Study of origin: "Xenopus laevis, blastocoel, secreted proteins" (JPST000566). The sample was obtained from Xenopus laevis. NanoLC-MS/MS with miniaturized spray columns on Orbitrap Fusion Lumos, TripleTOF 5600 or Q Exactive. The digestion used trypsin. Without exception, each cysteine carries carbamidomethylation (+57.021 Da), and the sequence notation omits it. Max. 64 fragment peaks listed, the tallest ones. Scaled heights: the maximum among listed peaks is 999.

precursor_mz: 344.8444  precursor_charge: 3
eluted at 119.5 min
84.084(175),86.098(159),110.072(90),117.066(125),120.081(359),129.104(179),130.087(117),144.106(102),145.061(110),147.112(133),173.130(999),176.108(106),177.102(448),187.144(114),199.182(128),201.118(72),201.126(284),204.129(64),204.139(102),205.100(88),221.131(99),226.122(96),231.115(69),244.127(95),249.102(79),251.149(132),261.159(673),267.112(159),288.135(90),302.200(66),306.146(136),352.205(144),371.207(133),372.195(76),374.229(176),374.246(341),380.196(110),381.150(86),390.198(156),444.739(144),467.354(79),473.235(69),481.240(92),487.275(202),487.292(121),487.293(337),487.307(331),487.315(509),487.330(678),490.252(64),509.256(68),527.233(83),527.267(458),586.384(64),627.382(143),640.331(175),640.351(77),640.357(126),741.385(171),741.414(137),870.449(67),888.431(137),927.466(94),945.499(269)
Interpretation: SGFTLHENK
Match probability: 99%
Modified residues: none
Calculated monoisotopic mass: 1031.5036 Da
Precursor error: +7.5 ppm
Matched intensity: 41%
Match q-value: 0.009
Order taken from the database: none
Fragment ions:
84.084: Imm-K-NH3
86.098: Imm-L/I
110.072: Imm-H
117.066: a2+
120.081: Imm-F
129.104: y1-H2O+
130.087: y1-NH3+
145.061: b2+
147.112: y1+
244.127: y2-NH3+
261.159: y2+
288.135: GFT-H2O internal
306.146: GFT internal
352.205: TLH internal
371.207: y6++
372.195: y3-H2O+
380.196: LHE internal
381.150: HEN internal
390.198: y3+
444.739: y7++
473.235: y8++
481.240: TLHE internal
509.256: y4-H2O+
527.267: y4+
640.351: y5+
741.385: y6+
870.449: y7-H2O+
888.431: y7+
927.466: y8-H2O+
945.499: y8+